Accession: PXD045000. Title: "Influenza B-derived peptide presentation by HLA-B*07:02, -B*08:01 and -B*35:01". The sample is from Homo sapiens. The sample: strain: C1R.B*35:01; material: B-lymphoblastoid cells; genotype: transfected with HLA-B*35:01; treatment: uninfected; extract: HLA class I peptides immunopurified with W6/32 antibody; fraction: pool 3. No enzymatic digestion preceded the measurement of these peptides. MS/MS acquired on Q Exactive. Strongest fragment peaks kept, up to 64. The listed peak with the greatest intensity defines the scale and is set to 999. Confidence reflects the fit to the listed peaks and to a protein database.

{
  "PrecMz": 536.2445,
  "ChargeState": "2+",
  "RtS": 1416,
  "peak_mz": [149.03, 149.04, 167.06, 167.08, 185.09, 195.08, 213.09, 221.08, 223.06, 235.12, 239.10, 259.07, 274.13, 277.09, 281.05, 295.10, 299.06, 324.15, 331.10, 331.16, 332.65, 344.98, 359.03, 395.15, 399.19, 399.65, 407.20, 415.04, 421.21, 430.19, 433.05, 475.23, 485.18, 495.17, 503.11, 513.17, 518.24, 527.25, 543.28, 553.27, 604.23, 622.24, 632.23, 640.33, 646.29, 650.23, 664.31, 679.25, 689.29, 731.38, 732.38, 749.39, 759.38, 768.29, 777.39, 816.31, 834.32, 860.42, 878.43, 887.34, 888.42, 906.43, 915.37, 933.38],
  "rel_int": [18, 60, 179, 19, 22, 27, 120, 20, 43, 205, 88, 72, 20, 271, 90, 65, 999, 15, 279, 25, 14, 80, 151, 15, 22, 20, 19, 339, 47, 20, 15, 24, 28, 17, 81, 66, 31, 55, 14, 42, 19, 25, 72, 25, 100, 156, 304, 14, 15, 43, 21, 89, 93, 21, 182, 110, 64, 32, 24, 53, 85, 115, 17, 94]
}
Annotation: y2 +EM[+15.9949] at 295.10; b2 +HP at 235.12; b4 +TA at 407.20; b6 +EQ at 664.31; b6^2+ at 332.65; b7 +I at 777.39; b8 +E at 906.43; y2-18 at 277.09; b5-18 at 518.24; b6-18 at 646.29; b7-18 at 759.38; b8-18 at 888.42; a7 at 749.39; a8 at 878.43; precursor-18^2+ at 527.25; int(PTAE) at 399.19; int(PTAEQI) at 640.33
Peptide matches:
#1 HPTAEQIEM[+15.9949] - 0.99
Modifications: oxidation on M9; Chemical formula: C44H70N12O17S; Mass error: +3.9 ppm; Share of listed intensity explained: 31%; Backbone bonds with an ion: 5 of 8; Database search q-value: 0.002; Protein: ATP-dependent RNA helicase SUPV3L1, mitochondrial (SUPV3L1, Q8IYB8); Location: 511-519; Order not fixed by the main ion series: H1-P2, T3-A4, E5-Q6